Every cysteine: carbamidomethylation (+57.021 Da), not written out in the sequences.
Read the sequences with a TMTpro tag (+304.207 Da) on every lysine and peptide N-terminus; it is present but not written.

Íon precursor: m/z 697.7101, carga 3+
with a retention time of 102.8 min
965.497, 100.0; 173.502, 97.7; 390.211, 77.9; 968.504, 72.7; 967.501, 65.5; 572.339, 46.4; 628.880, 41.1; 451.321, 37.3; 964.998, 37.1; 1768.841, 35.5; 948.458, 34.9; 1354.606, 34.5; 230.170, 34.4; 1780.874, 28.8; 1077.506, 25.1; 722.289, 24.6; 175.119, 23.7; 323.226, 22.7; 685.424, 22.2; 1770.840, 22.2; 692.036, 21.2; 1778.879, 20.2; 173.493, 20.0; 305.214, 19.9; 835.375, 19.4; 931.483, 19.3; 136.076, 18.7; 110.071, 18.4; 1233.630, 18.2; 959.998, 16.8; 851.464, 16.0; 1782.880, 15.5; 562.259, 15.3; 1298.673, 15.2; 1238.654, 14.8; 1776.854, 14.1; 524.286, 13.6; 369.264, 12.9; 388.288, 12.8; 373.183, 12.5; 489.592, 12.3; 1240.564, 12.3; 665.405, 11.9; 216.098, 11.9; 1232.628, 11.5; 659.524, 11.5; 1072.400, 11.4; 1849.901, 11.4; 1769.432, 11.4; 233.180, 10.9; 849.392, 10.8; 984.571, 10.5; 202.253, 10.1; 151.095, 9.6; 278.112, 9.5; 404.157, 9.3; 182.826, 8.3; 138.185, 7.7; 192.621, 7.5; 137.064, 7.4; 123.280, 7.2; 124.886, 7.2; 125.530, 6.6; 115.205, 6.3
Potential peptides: {"KNYELLCGDNTR": "very high, 99%"}
Modified residues: only the fixed ones | Elemental formula: C77[13C]14H149N21[15N]4O28S | Mass error: +0.4 ppm | Matched intensity: 33% | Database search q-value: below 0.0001 | Protein match: Serotransferrin (TF, Q29443) | Residues: 244-255 | Taxon: Bos taurus | Measured neutral mass: 2090.108 Da | Residues whose order the peaks leave open: G8-D9, N10-T11
Identified fragments:
136.076: Y immonium
175.119: y1
305.214: whole tag
369.264: b1++
373.183: y3-NH3
390.211: y3
562.259: y5
572.339: b4++
628.880: b5++
685.424: b6++
692.036: precursor-NH3+++
722.289: y6
835.375: y7
851.464: b9++
948.458: y8
1077.506: y9
1240.564: y10
1354.606: y11

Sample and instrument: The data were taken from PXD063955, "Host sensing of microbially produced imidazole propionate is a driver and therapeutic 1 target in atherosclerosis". The sample was obtained from Mus musculus. The protease used was trypsin. Fragment spectra were generated by HCD and measured on Orbitrap Fusion.